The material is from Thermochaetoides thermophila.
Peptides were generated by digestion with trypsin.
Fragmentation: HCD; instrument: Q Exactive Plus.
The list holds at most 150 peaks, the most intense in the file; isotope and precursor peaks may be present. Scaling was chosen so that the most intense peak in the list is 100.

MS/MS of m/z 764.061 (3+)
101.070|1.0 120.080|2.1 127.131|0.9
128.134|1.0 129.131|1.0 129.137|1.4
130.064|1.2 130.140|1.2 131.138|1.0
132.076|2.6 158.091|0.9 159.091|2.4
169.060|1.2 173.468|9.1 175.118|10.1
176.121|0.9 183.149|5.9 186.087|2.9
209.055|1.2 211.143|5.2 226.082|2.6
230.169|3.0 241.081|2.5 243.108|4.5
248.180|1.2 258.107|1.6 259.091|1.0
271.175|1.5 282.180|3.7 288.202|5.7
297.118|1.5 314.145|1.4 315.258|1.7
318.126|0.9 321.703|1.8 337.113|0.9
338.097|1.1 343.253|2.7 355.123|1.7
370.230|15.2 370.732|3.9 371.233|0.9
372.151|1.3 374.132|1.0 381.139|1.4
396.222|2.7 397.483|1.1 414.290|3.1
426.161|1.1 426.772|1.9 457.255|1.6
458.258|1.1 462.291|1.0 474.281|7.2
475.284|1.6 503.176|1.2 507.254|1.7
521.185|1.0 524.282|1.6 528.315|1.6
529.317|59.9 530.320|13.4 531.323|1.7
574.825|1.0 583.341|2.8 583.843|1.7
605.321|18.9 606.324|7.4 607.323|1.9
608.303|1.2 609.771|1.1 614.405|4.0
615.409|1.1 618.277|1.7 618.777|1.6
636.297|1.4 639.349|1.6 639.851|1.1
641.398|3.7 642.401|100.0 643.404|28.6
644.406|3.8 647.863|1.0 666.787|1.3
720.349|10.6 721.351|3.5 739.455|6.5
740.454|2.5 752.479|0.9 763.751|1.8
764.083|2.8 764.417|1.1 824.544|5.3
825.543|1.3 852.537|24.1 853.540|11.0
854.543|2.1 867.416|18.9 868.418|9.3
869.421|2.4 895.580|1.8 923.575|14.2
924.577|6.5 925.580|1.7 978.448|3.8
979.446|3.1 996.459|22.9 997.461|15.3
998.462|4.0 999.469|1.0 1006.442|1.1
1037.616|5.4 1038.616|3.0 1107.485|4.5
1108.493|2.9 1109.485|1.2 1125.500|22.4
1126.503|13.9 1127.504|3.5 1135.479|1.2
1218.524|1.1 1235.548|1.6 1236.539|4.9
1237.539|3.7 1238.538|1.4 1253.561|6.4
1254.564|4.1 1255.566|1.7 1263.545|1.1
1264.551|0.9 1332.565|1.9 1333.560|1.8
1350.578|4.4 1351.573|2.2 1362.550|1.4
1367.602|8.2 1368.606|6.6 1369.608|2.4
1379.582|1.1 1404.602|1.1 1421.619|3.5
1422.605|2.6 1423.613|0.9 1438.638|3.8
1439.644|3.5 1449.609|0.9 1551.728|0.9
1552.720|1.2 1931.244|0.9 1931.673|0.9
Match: (+229.16)-IADIPLANQEEFDMWLR [confident]
Modified residues: a TMT 6/10/11-plex tag on the N-terminus | Molecular formula: C101[13C]4H161N24[15N]O30S | Monoisotopic mass: 2289.1666 Da | Bonds covered: 16 of 16 | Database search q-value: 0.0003 | Protein: Acyltransferase-like protein (CTHT_0068560, G0SH37) | Residues: 324-340 | Measured neutral mass: 2289.161 Da
Peaks accounted for: 101.070: imm. Q | 120.080: imm. F | 127.131: reporter | 128.134: reporter | 129.131: reporter | 129.137: reporter | 130.140: reporter | 131.138: reporter | 158.091: y(1)-NH3 | 159.091: imm. W | 175.118: y(1) | 176.121: y(1) M+1 | 183.149: int(IP-CO) | 186.087: int(AN) | 211.143: int(IP) | 230.169: tag ion | 241.081: int(EE-H2O) | 243.108: int(NQ) | 258.107: int(QE) | 259.091: int(EE) | 271.175: y(2)-NH3 | 282.180: int(PLA) | 288.202: y(2) | 314.145: int(ANQ) | 315.258: a(1) | 318.126: int(MW) | 343.253: b(1) | 372.151: int(NQE) | 396.222: int(PLAN) | 414.290: b(2) | 457.255: y(3)-NH3 | 458.258: y(3)-NH3 M+1 | 474.281: y(3) | 475.284: y(3) M+1 | 521.185: int(EEFD) | 524.282: int(PLANQ) | 529.317: b(3) | 530.320: b(3) M+1 | 531.323: b(3) M+2 | 605.321: y(4) | 606.324: y(4) M+1 | 607.323: y(4) M+2 | 614.405: a(4) | 615.409: a(4) M+1 | 618.277: y(9)-H2O^2 | 618.777: y(9)-H2O^2 M+1 | 642.401: b(4) | 643.404: b(4) M+1 | 644.406: b(4) M+2 | 720.349: y(5) | 721.351: y(5) M+1 | 739.455: b(5) | 740.454: b(5) M+1 | 824.544: a(6) | 825.543: a(6) M+1 | 852.537: b(6) | 853.540: b(6) M+1 | 854.543: b(6) M+2 | 867.416: y(6) | 868.418: y(6) M+1 | 869.421: y(6) M+2 | 895.580: a(7) | 923.575: b(7) | 924.577: b(7) M+1 | 925.580: b(7) M+2 | 978.448: y(7)-H2O | 979.446: y(7)-H2O M+1 | 996.459: y(7) | 997.461: y(7) M+1 | 998.462: y(7) M+2 | 999.469: y(7) M+3 | 1037.616: b(8) | 1038.616: b(8) M+1 | 1107.485: y(8)-H2O | 1108.493: y(8)-H2O M+1 | 1125.500: y(8) | 1126.503: y(8) M+1 | 1127.504: y(8) M+2 | 1235.548: y(9)-H2O | 1236.539: y(9)-NH3 | 1237.539: y(9)-NH3 M+1 | 1238.538: y(9)-NH3 M+2 | 1253.561: y(9) | 1254.564: y(9) M+1 | 1255.566: y(9) M+2 | 1350.578: y(10)-NH3 | 1351.573: y(10)-NH3 M+1 | 1367.602: y(10) | 1368.606: y(10) M+1 | 1369.608: y(10) M+2 | 1421.619: y(11)-NH3 | 1438.638: y(11) | 1439.644: y(11) M+1 | 1551.728: y(12) | 1552.720: y(12) M+1